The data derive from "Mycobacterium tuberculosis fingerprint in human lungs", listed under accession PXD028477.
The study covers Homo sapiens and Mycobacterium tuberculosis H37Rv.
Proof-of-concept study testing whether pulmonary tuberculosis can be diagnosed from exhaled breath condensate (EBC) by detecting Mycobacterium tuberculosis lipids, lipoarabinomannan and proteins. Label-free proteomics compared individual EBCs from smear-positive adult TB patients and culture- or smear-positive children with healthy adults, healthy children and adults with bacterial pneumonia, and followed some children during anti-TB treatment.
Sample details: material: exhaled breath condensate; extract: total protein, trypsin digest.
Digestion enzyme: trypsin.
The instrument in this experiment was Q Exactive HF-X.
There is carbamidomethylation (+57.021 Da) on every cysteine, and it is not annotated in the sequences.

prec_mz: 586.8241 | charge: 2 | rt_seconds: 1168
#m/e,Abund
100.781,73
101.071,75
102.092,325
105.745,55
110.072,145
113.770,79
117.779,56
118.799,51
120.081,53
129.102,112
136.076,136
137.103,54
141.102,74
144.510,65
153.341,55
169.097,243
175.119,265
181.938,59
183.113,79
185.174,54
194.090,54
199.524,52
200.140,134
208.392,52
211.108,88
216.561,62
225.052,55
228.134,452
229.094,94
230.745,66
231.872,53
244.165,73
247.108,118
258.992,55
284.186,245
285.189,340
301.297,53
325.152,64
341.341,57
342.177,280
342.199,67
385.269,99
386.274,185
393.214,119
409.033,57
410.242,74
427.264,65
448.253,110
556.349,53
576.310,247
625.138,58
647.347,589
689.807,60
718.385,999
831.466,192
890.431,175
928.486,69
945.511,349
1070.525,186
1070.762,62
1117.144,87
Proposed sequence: LNNLAAQTATR, 99%
Modified residues: none; Error: +2.3 ppm; Intensity explained: 47%; Bonds covered: 7 of 10; Protein: Mce-family protein Mce1F (mce1F, L0T2W6); Organism: Mycobacterium tuberculosis; Observed mass: 1171.634 Da; Stretches of unproven order: L1-N2, T8-T10
Peak identities: 101.071 -> imm(Q) | 175.119 -> y1 | 200.140 -> a2 | 211.108 -> b2-NH3 | 228.134 -> b2 | 229.094 -> int. NN | 325.152 -> b3-NH3 | 342.177 -> b3 | 448.253 -> y4 | 576.310 -> y5 | 647.347 -> y6 | 718.385 -> y7 | 831.466 -> y8 | 928.486 -> y9-NH3 | 945.511 -> y9